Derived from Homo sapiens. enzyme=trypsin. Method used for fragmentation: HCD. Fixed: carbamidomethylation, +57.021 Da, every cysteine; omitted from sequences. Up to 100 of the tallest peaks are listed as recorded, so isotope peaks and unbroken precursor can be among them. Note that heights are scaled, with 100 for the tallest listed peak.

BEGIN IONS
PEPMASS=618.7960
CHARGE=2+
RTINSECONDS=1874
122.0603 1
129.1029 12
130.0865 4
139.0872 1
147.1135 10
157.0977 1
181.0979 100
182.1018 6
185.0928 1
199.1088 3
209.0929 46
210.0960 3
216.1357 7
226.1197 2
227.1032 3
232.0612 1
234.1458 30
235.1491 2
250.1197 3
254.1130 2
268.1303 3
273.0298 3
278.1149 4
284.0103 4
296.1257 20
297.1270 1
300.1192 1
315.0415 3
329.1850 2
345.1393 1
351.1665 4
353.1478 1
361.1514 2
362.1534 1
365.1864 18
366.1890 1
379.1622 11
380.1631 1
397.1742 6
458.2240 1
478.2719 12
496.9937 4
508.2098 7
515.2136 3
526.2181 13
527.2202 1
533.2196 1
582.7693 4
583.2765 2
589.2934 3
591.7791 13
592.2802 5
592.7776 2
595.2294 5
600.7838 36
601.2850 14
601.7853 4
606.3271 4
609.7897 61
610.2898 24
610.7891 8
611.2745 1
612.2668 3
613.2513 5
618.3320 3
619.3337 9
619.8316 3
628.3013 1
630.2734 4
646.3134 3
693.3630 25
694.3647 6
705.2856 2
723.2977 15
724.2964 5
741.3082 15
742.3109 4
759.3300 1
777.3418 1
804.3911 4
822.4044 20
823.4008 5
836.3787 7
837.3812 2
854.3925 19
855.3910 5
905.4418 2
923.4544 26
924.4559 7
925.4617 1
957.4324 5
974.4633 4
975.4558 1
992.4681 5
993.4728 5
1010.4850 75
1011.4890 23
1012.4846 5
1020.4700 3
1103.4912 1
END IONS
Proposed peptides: {"(+42.01)-SPSTESQLMSK": "firm, 99%"}
Elemental formula: C50H85N13O21S
Monoisotopic mass: 1235.5704 Da
Precursor error: +5.7 ppm
Cleavages seen: 9 of 10
From protein: Beta-adducin (ADD2, P35612)
Measured neutral mass: 1235.577 Da
Stretches of unproven order: S1-P2
Fragment annotation: 147.11 (y1), 234.15 (y2), 365.19 (y3), 478.27 (y4), 606.33 (y5), 693.36 (y6), 822.40 (y7), 923.45 (y8), 1010.49 (y9), 227.10 (b2), 129.10 (y1-H2O), 130.09 (y1-NH3), 216.14 (y2-H2O), 804.39 (y7-H2O), 905.44 (y8-H2O), 992.47 (y9-H2O), 209.09 (b2-H2O), 296.13 (b3-H2O), 397.17 (b4-H2O), 526.22 (b5-H2O), 613.25 (b6-H2O), 741.31 (b7-H2O), 854.39 (b8-H2O), 199.11 (a2), 609.79 (p-H2O²⁺), 157.10 (int(PS-CO)), 185.09 (int(PS)), 329.19 (int(SQL)), 345.14 (int(ESQ)), 458.22 (int(ESQL)), 630.27 (int(PSTESQ)), 210.10 (b2-H2O M+1), 235.15 (y2 M+1), 297.13 (b3-H2O M+1), 366.19 (y3 M+1), 527.22 (b5-H2O M+1), 610.29 (p-H2O²⁺ M+1), 610.79 (p-H2O²⁺ M+2), 694.36 (y6 M+1), 742.31 (b7-H2O M+1), 823.40 (y7 M+1), 855.39 (b8-H2O M+1), 924.46 (y8 M+1), 925.46 (y8 M+2), 993.47 (y9-H2O M+1), 1011.49 (y9 M+1), 1012.48 (y9 M+2)